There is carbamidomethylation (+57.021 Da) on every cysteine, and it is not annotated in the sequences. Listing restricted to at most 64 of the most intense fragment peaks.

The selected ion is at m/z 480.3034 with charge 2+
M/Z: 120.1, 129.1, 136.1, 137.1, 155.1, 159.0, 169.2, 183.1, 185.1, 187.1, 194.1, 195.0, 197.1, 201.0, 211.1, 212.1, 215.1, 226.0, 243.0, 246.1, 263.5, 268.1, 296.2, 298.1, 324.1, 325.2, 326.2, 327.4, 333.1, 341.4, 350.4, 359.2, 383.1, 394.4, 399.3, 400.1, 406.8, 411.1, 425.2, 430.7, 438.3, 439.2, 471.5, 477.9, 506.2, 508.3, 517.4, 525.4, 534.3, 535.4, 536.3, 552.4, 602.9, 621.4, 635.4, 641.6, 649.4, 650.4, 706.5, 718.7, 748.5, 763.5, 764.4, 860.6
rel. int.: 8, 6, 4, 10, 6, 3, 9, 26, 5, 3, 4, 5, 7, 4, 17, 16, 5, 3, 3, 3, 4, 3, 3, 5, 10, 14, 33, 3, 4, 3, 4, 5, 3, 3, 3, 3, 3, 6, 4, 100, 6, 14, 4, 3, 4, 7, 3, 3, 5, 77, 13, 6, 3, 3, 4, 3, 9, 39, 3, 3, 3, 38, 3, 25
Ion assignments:
ion	m/z
y1	155.1
y3	325.2
y4	438.3
y5	535.4
y6	650.4
y6++	326.2
y7	763.5
y8	860.6
y8++	430.7
b2	197.1
b4	425.2
b6	635.4
b7	748.5
y1-H2O	137.1
y5-H2O	517.4
a2	169.2
y5 isotope	536.3
y7 isotope	764.4
Assignment: VPLDPLIGK[Label:13C(6)15N(2)] (secure, 99%)
Modifications: a heavy SILAC label on K9; Calculated monoisotopic mass: 958.5943 Da; Precursor error: -2.1 ppm; Backbone bonds with an ion: 8 of 8; Source protein: Cytosolic Fe-S cluster assembly factor NUBP1 (NUBP1, P53384); Position in protein: 267-275; Organism: Homo sapiens; Observed mass: 958.592 Da

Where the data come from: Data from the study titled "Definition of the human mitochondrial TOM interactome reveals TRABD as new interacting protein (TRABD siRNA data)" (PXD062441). The biological source of the sample is Homo sapiens. Experimental condition: strain: HEK293 Flp-In T-REx; material: whole cell lysate; medium: SILAC DMEM high glucose with 10% dialyzed FBS; time: 72 h after siRNA transfection; silac mix: TRABD siRNA versus non-targeting siRNA. enzyme=trypsin. Setup: Orbitrap Ascend, HCD. Fragment tolerance: 0.5 m/z.